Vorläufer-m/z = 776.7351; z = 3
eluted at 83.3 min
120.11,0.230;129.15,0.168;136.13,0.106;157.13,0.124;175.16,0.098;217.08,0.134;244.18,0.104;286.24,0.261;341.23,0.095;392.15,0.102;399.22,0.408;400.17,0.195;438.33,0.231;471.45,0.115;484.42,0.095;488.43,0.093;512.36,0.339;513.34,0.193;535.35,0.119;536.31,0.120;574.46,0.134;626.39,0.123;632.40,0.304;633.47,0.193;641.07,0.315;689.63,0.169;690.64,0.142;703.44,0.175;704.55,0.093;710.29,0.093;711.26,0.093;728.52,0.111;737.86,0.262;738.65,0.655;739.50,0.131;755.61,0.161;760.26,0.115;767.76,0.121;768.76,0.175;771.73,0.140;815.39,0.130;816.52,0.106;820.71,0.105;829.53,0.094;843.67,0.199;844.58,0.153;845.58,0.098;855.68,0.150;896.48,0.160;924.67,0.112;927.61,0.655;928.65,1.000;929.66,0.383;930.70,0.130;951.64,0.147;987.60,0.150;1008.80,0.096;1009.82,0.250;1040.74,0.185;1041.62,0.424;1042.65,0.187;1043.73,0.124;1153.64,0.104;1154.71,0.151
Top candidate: SEFDEFVPPPPVGGAVAPPPPPK
Reliability: confident, 99%
Modifications: none
Bond coverage: 12 of 22
Protein match: Reactive oxygen species modulator 1 (TGME49_316140, A0A125YU08)
Organism: Toxoplasma gondii
Observed mass: 2327.183 Da
Residues whose order the peaks leave open: S1-E2, F3-V7, P10-V12, A15-V16, P22-K23
Marked peaks:
m/z 120.11: immonium F
m/z 129.15: y1-H2O
m/z 217.08: b2
m/z 244.18: y2
m/z 341.23: y3
m/z 438.33: y4
m/z 535.35: y5
m/z 632.40: y6
m/z 641.07: y14++
m/z 689.63: y15++
m/z 703.44: y7
m/z 704.55: y7 iso1
m/z 728.52: b14++
m/z 737.86: y16++
m/z 951.64: b8
m/z 987.60: y11

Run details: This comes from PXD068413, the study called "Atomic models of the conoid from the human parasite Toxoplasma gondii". Source species: Toxoplasma gondii. Proteolysis was carried out with trypsin. Mass spectrometer used: Orbitrap Eclipse. Fragment masses are of low resolution, good to about 0.5 m/z.